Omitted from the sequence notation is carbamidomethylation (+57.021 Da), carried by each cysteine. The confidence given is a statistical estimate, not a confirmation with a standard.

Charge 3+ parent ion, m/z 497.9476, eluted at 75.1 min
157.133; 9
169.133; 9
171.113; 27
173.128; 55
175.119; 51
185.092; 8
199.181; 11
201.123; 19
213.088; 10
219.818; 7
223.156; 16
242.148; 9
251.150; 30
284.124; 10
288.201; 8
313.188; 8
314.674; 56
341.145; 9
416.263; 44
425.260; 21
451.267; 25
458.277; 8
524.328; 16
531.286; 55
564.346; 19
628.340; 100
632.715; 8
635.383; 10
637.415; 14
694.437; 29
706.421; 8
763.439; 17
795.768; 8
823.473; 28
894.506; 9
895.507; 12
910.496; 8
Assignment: SLLHLAAGTPDQLR
Confidence in the match: very high
Elemental formula: C65H110N20O20
Calculated mass: 1490.8205 Da
Mass error: +0.3 ppm
Explained intensity: 70%
Bonds covered: 11 of 13
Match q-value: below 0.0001
Taxon: Cupriavidus metallidurans
Peak labels:
628.34,y_5
314.67,y_5^2+
531.29,y_4
173.13,a_2
175.12,y_1
416.26,y_3
251.15,int. LH
451.27,b_4
201.12,b_2
564.35,b_5
763.44,b_8
223.16,int. LH-CO
635.38,b_6
213.09,int. PD
341.15,int. PDQ
242.15,int. QL
288.20,y_2
185.09,int. PD-CO
313.19,int. LAAG
706.42,b_7

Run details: The sample material stems from Cupriavidus metallidurans CH34. Sample details: medium: Tris-buffered mineral salt medium with sodium gluconate. enzyme=trypsin. The fragmentation method was HCD, and the measurements were made on Orbitrap Exploris 480.